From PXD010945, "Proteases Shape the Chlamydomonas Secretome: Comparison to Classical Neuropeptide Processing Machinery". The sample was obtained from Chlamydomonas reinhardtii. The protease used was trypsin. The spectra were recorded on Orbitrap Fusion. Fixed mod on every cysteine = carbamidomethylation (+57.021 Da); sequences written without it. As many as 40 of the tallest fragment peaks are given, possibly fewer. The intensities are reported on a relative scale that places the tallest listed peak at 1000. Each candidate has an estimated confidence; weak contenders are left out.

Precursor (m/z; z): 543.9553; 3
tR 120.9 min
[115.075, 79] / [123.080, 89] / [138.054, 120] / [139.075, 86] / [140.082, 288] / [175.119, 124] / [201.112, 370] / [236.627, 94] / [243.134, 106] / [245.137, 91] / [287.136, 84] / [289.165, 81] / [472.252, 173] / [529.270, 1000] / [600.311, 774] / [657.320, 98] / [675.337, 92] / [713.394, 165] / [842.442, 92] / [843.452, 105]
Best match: AM(+15.99)LETLLELAGPAER (prob. 99%)
Molecular formula: C70H120N18O24S
Theoretical neutral mass: 1628.8444 Da
Bonds covered: 7 of 14
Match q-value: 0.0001
From protein: Uncharacterized protein (CHLRE_09g407250v5, A8J7T3)
Location: 90-104
Organism: Chlamydomonas reinhardtii
Precursor neutral mass: 1628.844 Da
Annotation:
y1	175.119
y4	472.252
y4++	236.627
y5	529.270
y6	600.311
y7	713.394
y8	842.442
b6	675.337
y2-NH3	287.136
b6-H2O	657.320
LE internal	243.134